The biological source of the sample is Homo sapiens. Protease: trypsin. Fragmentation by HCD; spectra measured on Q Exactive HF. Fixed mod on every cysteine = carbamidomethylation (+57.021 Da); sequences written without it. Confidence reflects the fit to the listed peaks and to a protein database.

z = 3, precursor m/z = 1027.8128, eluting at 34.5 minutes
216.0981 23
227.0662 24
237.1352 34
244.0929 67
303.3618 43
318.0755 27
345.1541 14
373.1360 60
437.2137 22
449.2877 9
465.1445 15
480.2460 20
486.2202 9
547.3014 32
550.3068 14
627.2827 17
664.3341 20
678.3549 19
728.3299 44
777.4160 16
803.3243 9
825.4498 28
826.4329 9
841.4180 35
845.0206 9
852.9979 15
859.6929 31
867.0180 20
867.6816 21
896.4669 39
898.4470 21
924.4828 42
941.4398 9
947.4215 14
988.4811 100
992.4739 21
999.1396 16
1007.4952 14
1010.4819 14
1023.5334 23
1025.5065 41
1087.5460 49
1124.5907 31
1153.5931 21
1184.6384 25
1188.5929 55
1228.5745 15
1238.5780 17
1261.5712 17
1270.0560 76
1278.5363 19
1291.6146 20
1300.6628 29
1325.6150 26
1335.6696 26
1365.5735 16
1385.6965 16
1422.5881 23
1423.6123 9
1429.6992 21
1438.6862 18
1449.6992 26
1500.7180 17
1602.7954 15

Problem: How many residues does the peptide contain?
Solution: A total of 27 residues.

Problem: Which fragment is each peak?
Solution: 480.2460 y4, 627.2827 y5, 728.3299 y6, 841.4180 y7, 988.4811 y8, 1087.5460 y9, 1188.5929 y10, 1335.6696 y11, 1449.6992 y12, 244.0929 b2, 373.1360 b3, 486.2202 b4, 803.3243 b7, 1278.5363 b11, 1365.5735 b12, 1422.5881 b13, 947.4215 b17^2, 664.3341 y6-CH4SO, 777.4160 y7-CH4SO, 924.4828 y8-CH4SO, 227.0662 b2-NH3, 216.0981 a2, 465.1445 int. DAMM[Oxidation]

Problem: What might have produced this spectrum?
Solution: {"NEELDAMM[Oxidation]KEASGPINFTVFLTM[Oxidation]FGEK": "very likely", "NEELDAM[Oxidation]MKEASGPINFTVFLTM[Oxidation]FGEK": "long shot"}
Positional isomers that this scan does not fully resolve.

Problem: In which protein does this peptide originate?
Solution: Myosin regulatory light chain 11 (MYL11, Q96A32), residues 64 to 90.

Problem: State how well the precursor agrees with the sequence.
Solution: Calc. m/z 1027.8133, error -0.5 ppm.

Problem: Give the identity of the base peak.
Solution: m/z 988.4811, ion y8, the last 8 residues (FLTMFGEK), charge 1+.